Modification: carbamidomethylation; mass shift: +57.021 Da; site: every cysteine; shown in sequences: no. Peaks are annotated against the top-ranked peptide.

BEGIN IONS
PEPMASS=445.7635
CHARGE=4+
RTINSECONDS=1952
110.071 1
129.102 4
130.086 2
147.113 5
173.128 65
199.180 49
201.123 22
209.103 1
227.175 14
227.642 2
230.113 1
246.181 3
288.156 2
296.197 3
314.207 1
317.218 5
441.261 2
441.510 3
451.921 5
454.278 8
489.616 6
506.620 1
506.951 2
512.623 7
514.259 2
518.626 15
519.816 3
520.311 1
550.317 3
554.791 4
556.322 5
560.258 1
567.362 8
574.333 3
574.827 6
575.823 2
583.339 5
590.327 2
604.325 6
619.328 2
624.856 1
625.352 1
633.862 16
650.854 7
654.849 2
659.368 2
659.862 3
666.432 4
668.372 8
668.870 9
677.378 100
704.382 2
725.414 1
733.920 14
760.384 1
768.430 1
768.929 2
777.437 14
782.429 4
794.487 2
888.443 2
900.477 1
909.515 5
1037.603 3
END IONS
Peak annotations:
y1 147.113
y2 246.181
y3 317.218
y4 454.278
y4++ 227.642
y5 567.362
y6 666.432
y7 794.487
y8 909.515
y9 1037.603
y10++ 583.339
y11++ 633.862
y12++ 677.378
y12+++ 451.921
y13++ 733.920
y13+++ 489.616
y14++ 777.437
y14+++ 518.626
y15+++ 556.322
b2 227.175
b3 314.207
y1-H2O 129.102
y1-NH3 130.086
y10-H2O++ 574.333
y10-NH3++ 574.827
y11-H2O++ 624.856
y11-NH3++ 625.352
y12-H2O++ 668.372
y12-NH3++ 668.870
y14-H2O++ 768.430
y14-NH3++ 768.929
b3-H2O 296.197
b7-H2O 725.414
a2 199.180
prec-H2O++++ 441.261
prec-NH3++++ 441.510
int(LS-CO) 173.128
int(LS) 201.123
int(HA) 209.103
int(TQ) 230.113
int(SLS) 288.156
imm H 110.071
Call: LLSLSTQKDQVLHAVK, 99%
Modified residues: none
Chemical formula: C79H138N22O24
Mass error: -0.3 ppm
Stretches of unproven order: none

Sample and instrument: Recorded for this sample: run type: standard. For these spectra the fragmentation method was HCD. Sample: chemically synthesised peptides.